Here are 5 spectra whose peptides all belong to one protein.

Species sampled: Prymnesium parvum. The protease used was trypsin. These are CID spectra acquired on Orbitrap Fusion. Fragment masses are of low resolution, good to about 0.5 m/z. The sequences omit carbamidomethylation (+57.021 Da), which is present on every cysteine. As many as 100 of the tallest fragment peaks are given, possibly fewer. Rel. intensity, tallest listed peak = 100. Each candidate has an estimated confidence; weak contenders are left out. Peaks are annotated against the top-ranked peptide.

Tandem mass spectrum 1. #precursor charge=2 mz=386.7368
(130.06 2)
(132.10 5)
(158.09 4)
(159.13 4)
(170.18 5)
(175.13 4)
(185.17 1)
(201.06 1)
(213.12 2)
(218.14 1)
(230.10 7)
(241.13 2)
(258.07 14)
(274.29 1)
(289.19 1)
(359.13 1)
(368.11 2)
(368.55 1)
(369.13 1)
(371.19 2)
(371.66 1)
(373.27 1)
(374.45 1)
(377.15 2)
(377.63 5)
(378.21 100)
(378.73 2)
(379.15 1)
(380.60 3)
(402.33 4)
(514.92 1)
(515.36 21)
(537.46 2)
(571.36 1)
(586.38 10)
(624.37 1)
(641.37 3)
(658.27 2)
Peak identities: 130.06 is y1-NH3, 230.10 is a2, 258.07 is b2, 371.19 is b3, 378.21 is parent-H2O^2, 402.33 is y4, 515.36 is y5, 586.38 is y6
Best hit: WALLAAK
Certainty: 0.99
Lower-ranked matches: -

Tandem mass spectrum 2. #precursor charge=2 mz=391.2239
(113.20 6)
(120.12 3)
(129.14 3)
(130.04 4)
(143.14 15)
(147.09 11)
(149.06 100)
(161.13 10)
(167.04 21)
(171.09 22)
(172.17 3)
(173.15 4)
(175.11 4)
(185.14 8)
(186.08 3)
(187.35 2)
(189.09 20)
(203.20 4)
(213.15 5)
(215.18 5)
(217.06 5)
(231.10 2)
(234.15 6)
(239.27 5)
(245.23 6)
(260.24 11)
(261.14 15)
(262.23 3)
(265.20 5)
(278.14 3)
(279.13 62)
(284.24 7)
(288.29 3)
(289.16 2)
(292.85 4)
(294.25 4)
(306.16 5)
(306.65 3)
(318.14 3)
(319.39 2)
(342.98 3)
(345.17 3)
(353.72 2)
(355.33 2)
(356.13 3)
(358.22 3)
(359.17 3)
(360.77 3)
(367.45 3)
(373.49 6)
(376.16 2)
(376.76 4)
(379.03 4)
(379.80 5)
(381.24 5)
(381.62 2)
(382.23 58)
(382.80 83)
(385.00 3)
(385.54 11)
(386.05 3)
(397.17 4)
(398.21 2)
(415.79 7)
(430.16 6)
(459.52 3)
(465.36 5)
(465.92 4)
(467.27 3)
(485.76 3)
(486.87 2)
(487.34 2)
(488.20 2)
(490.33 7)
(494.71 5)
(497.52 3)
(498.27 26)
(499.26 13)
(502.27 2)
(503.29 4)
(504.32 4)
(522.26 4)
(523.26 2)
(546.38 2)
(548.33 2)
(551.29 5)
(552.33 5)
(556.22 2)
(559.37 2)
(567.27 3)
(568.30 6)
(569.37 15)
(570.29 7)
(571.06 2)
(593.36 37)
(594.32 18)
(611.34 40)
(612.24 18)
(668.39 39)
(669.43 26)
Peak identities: 143.14 is a2, 147.09 is y1, 171.09 is b2, 234.15 is y2, 284.24 is b3, 382.23 is parent-H2O^2, 397.17 is y3, 498.27 is y4, 548.33 is b5, 611.34 is y5, 612.24 is y5 iso1, 668.39 is y6
Best hit: LGLTYSK
Certainty: 0.99
Lower-ranked matches: -

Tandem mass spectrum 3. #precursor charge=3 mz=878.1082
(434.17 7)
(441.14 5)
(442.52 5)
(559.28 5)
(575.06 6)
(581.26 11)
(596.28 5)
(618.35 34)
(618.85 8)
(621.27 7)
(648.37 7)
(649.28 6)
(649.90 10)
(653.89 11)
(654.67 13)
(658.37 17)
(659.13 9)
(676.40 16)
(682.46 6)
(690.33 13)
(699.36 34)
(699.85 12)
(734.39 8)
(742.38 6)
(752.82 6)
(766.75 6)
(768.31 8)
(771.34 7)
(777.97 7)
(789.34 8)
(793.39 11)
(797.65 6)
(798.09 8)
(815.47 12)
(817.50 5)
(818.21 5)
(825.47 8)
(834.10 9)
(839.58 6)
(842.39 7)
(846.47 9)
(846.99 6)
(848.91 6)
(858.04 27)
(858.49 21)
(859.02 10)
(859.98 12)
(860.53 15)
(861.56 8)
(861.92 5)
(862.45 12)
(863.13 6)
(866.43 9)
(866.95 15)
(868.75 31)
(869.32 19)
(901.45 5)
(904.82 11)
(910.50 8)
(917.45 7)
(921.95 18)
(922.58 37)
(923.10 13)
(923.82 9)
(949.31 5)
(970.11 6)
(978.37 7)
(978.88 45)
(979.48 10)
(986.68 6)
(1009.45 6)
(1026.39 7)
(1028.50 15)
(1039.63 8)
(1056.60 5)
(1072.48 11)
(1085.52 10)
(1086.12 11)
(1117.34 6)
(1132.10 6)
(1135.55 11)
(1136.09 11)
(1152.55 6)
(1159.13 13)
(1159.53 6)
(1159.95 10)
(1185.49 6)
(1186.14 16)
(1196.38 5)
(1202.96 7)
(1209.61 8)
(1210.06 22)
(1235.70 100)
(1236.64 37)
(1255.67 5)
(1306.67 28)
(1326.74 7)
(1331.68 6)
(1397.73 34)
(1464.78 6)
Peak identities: 434.17 is y4, 581.26 is y5, 618.35 is y11^2, 653.89 is y12^2, 682.46 is y6, 690.33 is b14-H2O^2, 699.36 is b14^2, 789.34 is y15^2, 861.92 is b17^2, 869.32 is b8, 910.50 is y8, 1009.45 is y9, 1039.63 is y20^2, 1135.55 is b22^2, 1235.70 is y11, 1236.64 is y11 iso1, 1255.67 is b12, 1306.67 is y12, 1326.74 is b13, 1397.73 is b14, 1464.78 is y14
Best hit: VRPDSSVQDALSAAPEVDLTFASTR
Certainty: 0.99
Lower-ranked matches: -

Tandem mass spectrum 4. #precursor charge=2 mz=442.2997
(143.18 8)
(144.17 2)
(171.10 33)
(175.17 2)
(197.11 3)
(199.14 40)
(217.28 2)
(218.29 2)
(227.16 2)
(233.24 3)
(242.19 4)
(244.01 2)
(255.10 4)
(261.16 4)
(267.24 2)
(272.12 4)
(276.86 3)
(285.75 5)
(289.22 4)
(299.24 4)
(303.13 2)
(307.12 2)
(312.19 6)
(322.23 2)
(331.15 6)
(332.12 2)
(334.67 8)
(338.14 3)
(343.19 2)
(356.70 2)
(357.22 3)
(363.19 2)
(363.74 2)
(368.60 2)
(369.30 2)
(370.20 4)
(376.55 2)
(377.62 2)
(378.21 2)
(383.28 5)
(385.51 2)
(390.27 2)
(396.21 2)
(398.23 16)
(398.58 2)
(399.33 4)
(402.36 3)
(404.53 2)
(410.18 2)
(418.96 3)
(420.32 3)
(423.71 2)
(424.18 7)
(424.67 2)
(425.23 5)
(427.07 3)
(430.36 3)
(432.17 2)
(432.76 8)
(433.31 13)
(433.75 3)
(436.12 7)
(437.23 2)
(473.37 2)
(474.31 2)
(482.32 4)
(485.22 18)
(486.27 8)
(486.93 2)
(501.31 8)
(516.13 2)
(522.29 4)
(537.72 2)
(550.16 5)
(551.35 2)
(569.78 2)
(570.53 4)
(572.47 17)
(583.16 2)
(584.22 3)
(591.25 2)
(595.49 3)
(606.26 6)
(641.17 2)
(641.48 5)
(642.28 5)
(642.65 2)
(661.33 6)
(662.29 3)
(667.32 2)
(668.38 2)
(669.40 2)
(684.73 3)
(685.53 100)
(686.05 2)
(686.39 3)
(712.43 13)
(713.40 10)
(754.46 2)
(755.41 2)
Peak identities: 171.10 is a2, 199.14 is b2, 272.12 is y3-NH3, 289.22 is y3, 312.19 is b3, 383.28 is b4, 402.36 is y4, 433.31 is parent-H2O^2, 482.32 is b5, 501.31 is y5, 572.47 is y6, 595.49 is b6, 685.53 is y7
Best hit: VVLAVLAAK
Certainty: 0.99
Lower-ranked matches: -

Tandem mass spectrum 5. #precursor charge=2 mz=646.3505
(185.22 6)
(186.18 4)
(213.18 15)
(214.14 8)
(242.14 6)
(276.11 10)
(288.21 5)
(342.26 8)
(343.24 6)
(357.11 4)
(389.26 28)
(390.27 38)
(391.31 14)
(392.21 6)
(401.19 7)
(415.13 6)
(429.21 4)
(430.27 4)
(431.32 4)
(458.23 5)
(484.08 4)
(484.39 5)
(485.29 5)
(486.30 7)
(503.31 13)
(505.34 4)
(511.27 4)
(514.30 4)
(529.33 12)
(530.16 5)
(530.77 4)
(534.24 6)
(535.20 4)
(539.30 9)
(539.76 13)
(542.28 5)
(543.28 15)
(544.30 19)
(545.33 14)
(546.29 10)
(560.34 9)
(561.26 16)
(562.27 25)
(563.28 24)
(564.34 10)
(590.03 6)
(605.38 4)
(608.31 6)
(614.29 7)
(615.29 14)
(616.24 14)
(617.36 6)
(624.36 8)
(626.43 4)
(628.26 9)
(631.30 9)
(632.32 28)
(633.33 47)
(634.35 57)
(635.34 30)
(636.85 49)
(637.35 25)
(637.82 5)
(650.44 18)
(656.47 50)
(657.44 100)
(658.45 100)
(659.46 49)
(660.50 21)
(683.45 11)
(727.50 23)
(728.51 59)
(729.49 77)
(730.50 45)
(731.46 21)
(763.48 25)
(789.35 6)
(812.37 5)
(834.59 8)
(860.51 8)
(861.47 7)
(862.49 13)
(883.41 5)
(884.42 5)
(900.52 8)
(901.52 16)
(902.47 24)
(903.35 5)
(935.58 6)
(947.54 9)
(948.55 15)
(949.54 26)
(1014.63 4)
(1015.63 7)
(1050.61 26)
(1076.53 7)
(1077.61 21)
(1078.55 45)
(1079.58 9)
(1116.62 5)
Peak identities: 242.14 is b2, 276.11 is y2, 357.11 is b3, 390.27 is y3, 391.31 is y3 iso1, 430.27 is a4, 458.23 is b4, 485.29 is y4-H2O, 486.30 is y4-NH3, 503.31 is y4, 511.27 is b5-H2O, 529.33 is b5, 530.16 is b5 iso1, 624.36 is b6-H2O, 632.32 is y5-H2O, 636.85 is parent-H2O^2, 650.44 is y5, 763.48 is y6, 789.35 is b7, 834.59 is y7, 902.47 is b8, 903.35 is b8 iso1, 935.58 is y8, 1050.61 is y9
Best hit: IQDTAIFINTR
Certainty: 0.99
Lower-ranked matches: -

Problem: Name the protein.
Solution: Uncharacterized protein (AB1Y20_012737, A0AB34ILH2).